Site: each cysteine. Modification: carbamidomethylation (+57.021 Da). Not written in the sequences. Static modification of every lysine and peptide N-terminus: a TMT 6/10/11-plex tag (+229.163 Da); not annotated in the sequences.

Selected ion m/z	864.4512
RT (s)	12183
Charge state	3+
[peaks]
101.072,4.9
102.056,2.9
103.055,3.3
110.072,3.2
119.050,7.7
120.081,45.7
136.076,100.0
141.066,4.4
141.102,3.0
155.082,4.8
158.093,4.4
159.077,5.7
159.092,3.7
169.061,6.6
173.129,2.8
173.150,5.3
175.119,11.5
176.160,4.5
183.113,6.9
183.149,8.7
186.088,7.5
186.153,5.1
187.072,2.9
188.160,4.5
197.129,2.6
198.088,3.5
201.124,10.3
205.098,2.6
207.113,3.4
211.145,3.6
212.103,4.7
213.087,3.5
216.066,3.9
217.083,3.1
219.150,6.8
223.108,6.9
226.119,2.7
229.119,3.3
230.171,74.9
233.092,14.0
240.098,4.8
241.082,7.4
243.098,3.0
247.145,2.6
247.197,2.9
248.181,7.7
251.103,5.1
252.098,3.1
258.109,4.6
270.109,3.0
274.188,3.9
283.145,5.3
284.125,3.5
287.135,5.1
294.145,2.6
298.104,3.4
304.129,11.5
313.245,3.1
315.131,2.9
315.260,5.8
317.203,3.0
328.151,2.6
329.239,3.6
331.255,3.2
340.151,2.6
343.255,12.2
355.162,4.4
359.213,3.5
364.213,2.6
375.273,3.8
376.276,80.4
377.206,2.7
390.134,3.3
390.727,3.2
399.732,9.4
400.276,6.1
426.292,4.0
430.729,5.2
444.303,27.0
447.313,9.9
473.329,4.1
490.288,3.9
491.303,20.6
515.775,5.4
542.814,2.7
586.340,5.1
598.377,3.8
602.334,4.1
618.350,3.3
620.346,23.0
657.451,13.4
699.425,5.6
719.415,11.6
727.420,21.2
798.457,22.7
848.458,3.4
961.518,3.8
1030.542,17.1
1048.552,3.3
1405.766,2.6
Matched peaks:
376.276 → y1 +K
491.303 → y2 +D
620.346 → y3 +E
719.415 → y4 +V
848.458 → y5 +E
343.255 → b1 +L
444.303 → b2 +T
598.377 → b4 +PG
727.420 → b5 +E
798.457 → b6 +A
961.518 → b7 +Y
1048.552 → b8 +S
602.334 → y3-H2O
426.292 → b2-H2O
1030.542 → b8-H2O
315.260 → a1
699.425 → a5
141.066 → internal TG-H2O
155.082 → internal PG
158.093 → internal GQ-CO
159.077 → internal TG
169.061 → internal GE-H2O
173.129 → internal VT-CO
183.113 → internal VT-H2O
186.088 → internal GQ
187.072 → internal GE
201.124 → internal VT
219.150 → internal FV-CO
223.108 → internal YS-CO
229.119 → internal EV
233.092 → internal YS-H2O
240.098 → internal QE-H2O
247.145 → internal FV
251.103 → internal YS
258.109 → internal QE
284.125 → internal PGE
287.135 → internal TGQ
315.131 → internal GQE
355.162 → internal PGEA
101.072 → imm Q
102.056 → imm E
120.081 → imm F
136.076 → imm Y
230.171 → tag ion
Assignment: LTPGEAYSYFVTGQEVEDK
Conf.: 0.99
Precursor error: +4.2 ppm; Share of listed intensity explained: 71%; Bonds covered: 12 of 18; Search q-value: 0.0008

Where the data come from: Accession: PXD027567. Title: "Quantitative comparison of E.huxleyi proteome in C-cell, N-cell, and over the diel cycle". The sample material stems from Emiliania huxleyi. Digestion protease: trypsin. Which instrument and fragmentation? Q Exactive HF and HCD.